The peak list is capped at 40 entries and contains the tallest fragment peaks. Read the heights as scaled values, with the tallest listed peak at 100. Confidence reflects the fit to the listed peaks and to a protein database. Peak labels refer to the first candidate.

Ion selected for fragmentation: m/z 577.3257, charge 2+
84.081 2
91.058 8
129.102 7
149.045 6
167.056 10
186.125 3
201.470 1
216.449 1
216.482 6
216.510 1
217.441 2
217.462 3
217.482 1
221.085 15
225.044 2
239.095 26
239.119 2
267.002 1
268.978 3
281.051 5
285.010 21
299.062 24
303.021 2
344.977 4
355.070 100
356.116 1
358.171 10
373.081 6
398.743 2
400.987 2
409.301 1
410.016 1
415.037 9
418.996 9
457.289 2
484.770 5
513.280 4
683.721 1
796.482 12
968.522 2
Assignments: 457.29 y4, 796.48 y7 +PNK, 398.74 y7^2+, 968.52 y9 +GD, 484.77 y9^2+, 186.13 b2 +GK, 358.17 b4 +GD, 129.10 y1-18, 84.08 Imm-K-17
Leading candidate: GKGDPNKPRGK
Confidence in the match: 90%
Close rivals: none found
Modifications: none
Monoisotopic mass: 1152.6364 Da
Precursor mass error: +0.4 ppm
Explained intensity: 14%
Bond coverage: 3 of 10
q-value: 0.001
Source protein: High mobility group protein B2 (Hmgb2, P30681)
Organism: Mus musculus
Precursor neutral mass: 1152.637 Da
Stretches of unproven order: G1-K2, G3-D4, P5-K7, P8-K11

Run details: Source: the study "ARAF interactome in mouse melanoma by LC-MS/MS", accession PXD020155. The sample under study is from Mus musculus. Sample details: strain: NRAS-mutated mouse melanoma cells; material: cultured melanoma cells; medium: HAM F-12 with 10% fetal bovine serum; extract: anti-ARAF immunoprecipitation, on-bead tryptic digest. Enzyme: trypsin. Which instrument and fragmentation? Q Exactive HF-X and HCD.